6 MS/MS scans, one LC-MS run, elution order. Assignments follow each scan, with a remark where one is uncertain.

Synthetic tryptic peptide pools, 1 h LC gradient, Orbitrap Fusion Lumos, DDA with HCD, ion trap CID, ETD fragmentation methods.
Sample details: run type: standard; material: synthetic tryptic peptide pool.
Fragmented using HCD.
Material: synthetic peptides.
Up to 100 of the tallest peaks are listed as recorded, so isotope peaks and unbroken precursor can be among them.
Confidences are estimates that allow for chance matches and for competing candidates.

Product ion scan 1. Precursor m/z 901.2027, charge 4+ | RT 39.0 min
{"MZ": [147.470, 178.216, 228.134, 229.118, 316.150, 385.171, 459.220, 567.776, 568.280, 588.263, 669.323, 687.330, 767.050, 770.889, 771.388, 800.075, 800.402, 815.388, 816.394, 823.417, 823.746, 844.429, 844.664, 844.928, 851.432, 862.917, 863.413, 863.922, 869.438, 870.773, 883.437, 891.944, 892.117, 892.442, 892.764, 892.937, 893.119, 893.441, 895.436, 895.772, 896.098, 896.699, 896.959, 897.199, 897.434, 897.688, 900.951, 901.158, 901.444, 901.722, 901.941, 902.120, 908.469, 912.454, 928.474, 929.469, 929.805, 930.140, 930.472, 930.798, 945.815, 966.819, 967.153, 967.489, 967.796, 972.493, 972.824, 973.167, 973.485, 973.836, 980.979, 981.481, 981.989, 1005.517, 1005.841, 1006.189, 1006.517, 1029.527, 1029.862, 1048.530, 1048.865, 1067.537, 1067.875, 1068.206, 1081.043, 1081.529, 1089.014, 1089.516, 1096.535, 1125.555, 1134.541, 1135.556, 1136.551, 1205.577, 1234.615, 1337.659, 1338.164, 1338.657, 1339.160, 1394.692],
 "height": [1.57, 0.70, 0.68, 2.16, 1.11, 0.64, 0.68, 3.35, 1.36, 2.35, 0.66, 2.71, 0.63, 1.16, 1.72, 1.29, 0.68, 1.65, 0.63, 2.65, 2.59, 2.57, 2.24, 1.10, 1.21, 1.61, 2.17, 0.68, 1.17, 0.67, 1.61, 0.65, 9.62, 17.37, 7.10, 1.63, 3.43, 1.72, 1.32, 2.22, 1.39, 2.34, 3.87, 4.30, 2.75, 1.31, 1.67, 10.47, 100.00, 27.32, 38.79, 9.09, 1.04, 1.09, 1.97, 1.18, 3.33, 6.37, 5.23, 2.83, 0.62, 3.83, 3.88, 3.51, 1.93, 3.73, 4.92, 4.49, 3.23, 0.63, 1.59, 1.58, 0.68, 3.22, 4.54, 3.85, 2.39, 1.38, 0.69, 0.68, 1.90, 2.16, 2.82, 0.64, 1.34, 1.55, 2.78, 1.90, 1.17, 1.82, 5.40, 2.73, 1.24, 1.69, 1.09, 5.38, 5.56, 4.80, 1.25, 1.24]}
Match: LDSSGGAVQLPDTSISIHVPEGHVAPGETQQISM(+15.99)K, probability 99%
Share of listed intensity explained: 39% | Bond coverage: 13 of 34
Assignments:
892.442: y25+++ 13C
892.117: y25+++
892.764: y25+++ 13C2
930.140: y26+++ 13C
1338.164: y25++ 13C
1134.541: y10
1337.659: y25++
930.472: y26+++ 13C2
972.824: y27+++ 13C
1338.657: y25++ 13C2
1005.841: y28+++ 13C
973.167: y27+++ 13C2
897.199: precursor-NH3++++ 13C
896.959: precursor-NH3++++
1006.189: y28+++ 13C2
972.493: y27+++
567.776: y10++
929.805: y26+++
973.485: y9-CH4SO
1005.517: y28+++
930.798: y26+++ 13C3
1135.556: y10 13C
687.330: b8
823.417: b25+++
823.746: b25+++ 13C
1006.517: y28+++ 13C3
588.263: b7
896.699: precursor-H2O++++
863.413: y16++ 13C
229.118: b2
928.474: b10
1205.577: y11
815.388: b9
862.917: y16++
980.979: y18++
981.481: y18++ 13C
1081.529: b22++ 13C
568.280: y10++ 13C
1081.043: b22++
1339.160: y25++ 13C3
1136.551: y10 13C2
851.432: y7
929.469: b10 13C
316.150: b3
1234.615: b25++
912.454: y17++
981.989: y18++ 13C2
863.922: y16++ 13C2
228.134: int. VQ
669.323: b8-H2O
385.171: b4-H2O
816.394: b9 13C

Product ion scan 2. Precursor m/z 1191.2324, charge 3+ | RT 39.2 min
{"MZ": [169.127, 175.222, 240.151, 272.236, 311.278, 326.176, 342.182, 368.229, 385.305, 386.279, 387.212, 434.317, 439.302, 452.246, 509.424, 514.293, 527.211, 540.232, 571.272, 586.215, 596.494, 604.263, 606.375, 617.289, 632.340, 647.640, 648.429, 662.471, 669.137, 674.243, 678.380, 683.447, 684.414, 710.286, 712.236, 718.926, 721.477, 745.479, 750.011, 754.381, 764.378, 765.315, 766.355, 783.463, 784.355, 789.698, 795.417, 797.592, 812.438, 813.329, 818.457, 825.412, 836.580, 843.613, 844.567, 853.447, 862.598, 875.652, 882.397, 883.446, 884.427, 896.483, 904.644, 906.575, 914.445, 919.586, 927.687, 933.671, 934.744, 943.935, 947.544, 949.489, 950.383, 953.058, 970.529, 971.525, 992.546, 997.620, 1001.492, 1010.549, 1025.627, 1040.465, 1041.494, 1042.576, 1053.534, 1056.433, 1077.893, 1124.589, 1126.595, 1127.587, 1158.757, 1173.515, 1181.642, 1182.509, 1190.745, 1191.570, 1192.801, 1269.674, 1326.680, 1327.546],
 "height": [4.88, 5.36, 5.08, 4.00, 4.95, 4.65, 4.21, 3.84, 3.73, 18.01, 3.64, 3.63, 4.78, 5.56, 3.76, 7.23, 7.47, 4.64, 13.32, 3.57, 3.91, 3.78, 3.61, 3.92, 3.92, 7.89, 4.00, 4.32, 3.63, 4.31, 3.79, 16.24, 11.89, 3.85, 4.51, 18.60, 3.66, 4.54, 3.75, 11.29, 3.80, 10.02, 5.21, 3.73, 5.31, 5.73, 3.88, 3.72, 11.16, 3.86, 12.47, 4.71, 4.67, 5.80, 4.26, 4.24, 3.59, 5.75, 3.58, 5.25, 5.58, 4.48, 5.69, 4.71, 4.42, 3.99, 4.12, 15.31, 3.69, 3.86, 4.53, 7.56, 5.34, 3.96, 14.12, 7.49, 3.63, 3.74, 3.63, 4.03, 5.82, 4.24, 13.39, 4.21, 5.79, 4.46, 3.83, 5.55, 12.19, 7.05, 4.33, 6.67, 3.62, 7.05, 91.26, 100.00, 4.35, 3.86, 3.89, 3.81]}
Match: IGPPSPGDDEEEAAAAAGAPAAAGATGDLASAQLGGAPNR, probability 60%
Assignments:
970.529: y10
571.272: y6
812.438: y8
971.525: y10 13C
514.293: y5
452.246: b5
883.446: y9
1326.680: y14
795.417: y8-NH3
1269.674: y13

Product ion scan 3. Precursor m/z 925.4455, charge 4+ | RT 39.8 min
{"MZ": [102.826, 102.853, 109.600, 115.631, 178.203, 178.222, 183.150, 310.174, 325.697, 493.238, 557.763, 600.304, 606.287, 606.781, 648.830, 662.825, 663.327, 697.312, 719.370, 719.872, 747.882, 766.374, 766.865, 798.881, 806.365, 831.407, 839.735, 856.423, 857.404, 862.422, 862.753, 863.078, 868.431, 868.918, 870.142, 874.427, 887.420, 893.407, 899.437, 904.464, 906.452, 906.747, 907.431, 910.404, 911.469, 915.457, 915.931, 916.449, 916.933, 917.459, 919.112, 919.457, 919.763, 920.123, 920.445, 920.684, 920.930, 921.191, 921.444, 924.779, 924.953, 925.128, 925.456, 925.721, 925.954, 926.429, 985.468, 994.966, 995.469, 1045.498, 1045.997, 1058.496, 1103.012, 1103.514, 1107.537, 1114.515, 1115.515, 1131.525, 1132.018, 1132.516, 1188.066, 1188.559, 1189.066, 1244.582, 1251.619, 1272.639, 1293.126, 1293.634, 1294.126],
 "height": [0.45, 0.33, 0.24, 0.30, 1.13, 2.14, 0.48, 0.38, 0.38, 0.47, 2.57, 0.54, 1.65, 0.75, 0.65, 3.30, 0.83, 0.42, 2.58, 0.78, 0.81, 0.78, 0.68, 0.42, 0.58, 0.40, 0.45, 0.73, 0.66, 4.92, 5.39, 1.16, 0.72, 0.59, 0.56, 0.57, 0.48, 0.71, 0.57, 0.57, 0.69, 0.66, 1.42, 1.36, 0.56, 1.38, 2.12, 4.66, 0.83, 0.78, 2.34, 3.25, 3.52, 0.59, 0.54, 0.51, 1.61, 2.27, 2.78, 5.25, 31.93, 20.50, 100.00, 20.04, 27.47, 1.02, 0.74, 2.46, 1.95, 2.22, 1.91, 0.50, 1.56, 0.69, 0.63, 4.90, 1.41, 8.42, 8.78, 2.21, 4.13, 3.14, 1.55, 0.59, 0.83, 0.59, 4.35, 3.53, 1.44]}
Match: AGLRNESEQEPLLGDTPGSREWDILETEEHYK, probability 90%
Share of listed intensity explained: 62% | Bond coverage: 13 of 31
Assignments:
925.456: precursor++++
925.721: precursor++++ 13C
1132.018: y19++ 13C
1131.525: y19++
862.753: y22+++ 13C
862.422: y22+++
1114.515: b10
1293.126: y22++
1188.066: y20++
1293.634: y22++ 13C
662.825: b12++
1188.559: y20++ 13C
921.444: precursor-NH3++++ 13C
719.370: b13++
557.763: b10++
994.966: y16++
921.191: precursor-NH3++++
1045.498: y17++
1132.516: y19++ 13C2
995.469: y16++ 13C
1045.997: y17++ 13C
606.287: b11++
920.930: precursor-H2O++++
1103.012: y18++
1189.066: y20++ 13C2
1294.126: y22++ 13C2
1115.515: b10 13C
863.078: y22+++ 13C2
663.327: b12++ 13C
747.882: b14++
719.872: b13++ 13C
606.781: b11++ 13C
985.468: b9
1103.514: y18++ 13C
857.404: b8
1244.582: y21++
806.365: y6
874.427: y13++
904.464: b17++
493.238: b9++
310.174: y2

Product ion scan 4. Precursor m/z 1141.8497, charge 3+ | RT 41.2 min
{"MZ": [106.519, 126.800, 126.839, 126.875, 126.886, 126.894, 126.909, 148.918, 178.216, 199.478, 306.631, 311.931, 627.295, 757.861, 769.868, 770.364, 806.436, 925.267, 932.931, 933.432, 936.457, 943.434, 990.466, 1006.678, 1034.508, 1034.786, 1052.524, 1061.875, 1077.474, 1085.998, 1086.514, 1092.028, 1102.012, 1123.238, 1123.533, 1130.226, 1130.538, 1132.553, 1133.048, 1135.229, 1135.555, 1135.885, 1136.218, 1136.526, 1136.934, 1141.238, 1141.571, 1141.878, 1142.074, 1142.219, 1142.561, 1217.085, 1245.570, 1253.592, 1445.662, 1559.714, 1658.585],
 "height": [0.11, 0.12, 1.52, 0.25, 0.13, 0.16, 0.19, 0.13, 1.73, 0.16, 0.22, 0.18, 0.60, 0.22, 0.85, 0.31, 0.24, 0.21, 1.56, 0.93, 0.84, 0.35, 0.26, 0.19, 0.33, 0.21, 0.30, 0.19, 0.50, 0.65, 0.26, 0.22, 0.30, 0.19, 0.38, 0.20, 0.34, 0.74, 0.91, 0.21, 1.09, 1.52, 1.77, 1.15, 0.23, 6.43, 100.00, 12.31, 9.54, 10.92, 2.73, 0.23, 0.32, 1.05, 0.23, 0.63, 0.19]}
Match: TVNPSHDTFM(+15.99)VSLNPGGDPSTPGYPSVDESFR, probability 60%
Assignments:
1141.878: precursor+++
1142.219: precursor+++ 13C
1142.561: precursor+++ 13C2
932.931: y18++
1253.592: y11
933.432: y18++ 13C
769.868: y14++
936.457: y8
1085.998: b21++
1559.714: b14
627.295: y11++
1077.474: b21-NH3++
943.434: b18++
1130.538: y22-H2O++
1245.570: b11
770.364: y14++ 13C
1086.514: b21++ 13C

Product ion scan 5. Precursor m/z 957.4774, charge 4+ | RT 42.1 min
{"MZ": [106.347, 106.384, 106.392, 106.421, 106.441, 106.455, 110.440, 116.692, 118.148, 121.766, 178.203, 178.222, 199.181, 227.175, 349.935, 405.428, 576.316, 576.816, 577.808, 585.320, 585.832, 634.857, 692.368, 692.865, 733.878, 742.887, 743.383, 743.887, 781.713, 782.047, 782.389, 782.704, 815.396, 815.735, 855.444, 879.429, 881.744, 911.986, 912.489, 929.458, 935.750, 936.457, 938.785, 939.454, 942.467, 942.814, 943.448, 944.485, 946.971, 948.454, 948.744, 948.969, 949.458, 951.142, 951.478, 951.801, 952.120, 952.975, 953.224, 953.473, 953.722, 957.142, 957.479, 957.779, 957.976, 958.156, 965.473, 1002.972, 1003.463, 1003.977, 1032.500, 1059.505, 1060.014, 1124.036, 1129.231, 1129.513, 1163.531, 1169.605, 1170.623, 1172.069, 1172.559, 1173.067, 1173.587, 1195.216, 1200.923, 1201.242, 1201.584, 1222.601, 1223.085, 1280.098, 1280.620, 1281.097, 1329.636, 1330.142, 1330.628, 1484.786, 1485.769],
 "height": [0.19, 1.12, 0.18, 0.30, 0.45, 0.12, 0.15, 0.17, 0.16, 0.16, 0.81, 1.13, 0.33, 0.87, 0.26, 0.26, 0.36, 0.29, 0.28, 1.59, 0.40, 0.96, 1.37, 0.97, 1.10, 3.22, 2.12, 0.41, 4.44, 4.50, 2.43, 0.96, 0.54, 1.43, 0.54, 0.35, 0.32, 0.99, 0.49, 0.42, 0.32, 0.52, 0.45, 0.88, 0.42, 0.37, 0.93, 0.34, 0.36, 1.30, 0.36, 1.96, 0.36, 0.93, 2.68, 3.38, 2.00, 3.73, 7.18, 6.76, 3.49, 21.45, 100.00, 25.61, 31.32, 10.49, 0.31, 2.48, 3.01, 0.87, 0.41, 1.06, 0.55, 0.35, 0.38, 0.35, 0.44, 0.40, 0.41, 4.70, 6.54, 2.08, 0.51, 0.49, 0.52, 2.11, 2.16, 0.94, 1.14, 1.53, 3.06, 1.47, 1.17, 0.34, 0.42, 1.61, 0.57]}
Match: LLSGVREGQTQVDTPQIGDM(+15.99)AYWSHPIDLHFATK, probability 85%
Share of listed intensity explained: 62% | Bond coverage: 8 of 33
Assignments:
957.479: precursor++++
953.224: precursor-NH3++++
953.473: precursor-NH3++++ 13C
1172.559: y20++ 13C
1172.069: y20++
782.047: y20+++ 13C
781.713: y20+++
952.975: precursor-H2O++++
953.722: precursor-NH3++++ 13C2
742.887: b14++
1280.620: y22++ 13C
1003.463: y17++ 13C
1002.972: y17++
782.389: y20+++ 13C2
1201.584: y32+++ 13C2
743.383: b14++ 13C
1201.242: y32+++ 13C
1173.067: y20++ 13C2
1484.786: b14
585.320: b11++
1280.098: y22++
815.735: y21+++ 13C
692.368: b13++
1329.636: y23++
1223.085: y21++ 13C
733.878: b14-H2O++
1059.505: y18++
911.986: b17++
692.865: b13++ 13C
634.857: b12++
1222.601: y21++
227.175: b2
1003.977: y17++ 13C2
1485.769: b14 13C
1060.014: y18++ 13C
855.444: b16++
815.396: y21+++
1200.923: y32+++
1173.587: y20++ 13C3
912.489: b17++ 13C
1163.531: y20-NH3++
1330.628: y23++ 13C2
929.458: b25+++
1170.623: b11 13C
743.887: b14++ 13C2
1169.605: b11
576.316: b11-H2O++
1330.142: y23++ 13C
199.181: a2
965.473: y16-H2O++
576.816: b11-H2O++ 13C

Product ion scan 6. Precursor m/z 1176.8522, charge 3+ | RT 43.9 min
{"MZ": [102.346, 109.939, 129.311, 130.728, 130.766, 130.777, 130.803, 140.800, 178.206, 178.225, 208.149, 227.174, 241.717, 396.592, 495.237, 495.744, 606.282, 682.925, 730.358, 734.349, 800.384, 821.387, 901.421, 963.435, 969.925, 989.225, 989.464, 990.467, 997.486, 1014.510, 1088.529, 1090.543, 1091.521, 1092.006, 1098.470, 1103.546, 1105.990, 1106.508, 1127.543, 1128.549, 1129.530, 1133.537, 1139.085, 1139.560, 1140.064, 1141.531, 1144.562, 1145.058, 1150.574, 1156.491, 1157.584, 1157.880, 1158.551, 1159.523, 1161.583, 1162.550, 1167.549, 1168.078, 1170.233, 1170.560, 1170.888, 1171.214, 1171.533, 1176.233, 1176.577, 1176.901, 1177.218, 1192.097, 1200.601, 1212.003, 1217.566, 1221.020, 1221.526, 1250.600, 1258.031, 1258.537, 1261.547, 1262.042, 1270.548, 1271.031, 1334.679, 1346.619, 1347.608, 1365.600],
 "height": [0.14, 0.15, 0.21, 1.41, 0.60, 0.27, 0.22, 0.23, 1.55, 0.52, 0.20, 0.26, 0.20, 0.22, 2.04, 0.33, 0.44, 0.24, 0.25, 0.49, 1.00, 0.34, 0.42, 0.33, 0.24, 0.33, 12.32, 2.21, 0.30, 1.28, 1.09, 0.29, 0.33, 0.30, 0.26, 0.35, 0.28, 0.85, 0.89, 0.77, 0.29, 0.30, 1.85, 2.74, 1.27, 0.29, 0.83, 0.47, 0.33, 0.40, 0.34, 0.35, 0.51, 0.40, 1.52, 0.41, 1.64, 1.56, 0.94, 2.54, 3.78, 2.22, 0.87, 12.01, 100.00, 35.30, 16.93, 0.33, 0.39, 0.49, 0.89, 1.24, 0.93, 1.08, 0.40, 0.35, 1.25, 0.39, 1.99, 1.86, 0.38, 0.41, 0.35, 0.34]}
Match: DEKENLATLFGDM(+15.99)EDLTDEEEVPASQSTENR, probability 90%
Share of listed intensity explained: 15% | Bond coverage: 13 of 30
Assignments:
989.464: y9
990.467: y9 13C
495.237: y9++
1270.548: b22++
1271.031: b22++ 13C
1161.583: b10
1014.510: b9
1261.547: b22-H2O++
1221.020: b21++
1088.529: y10
800.384: b7
1221.526: b21++ 13C
1217.566: y11
1144.562: b10-NH3
734.349: y6
1212.003: b21-H2O++
606.282: y5
901.421: b8
1346.619: y12
1156.491: b20++
1258.031: y22++
1262.042: b22-H2O++ 13C
1200.601: b11-H2O
1347.608: y12 13C
1258.537: y22++ 13C
821.387: y7
495.744: y9++ 13C
997.486: b9-NH3
1098.470: y19++
969.925: b17++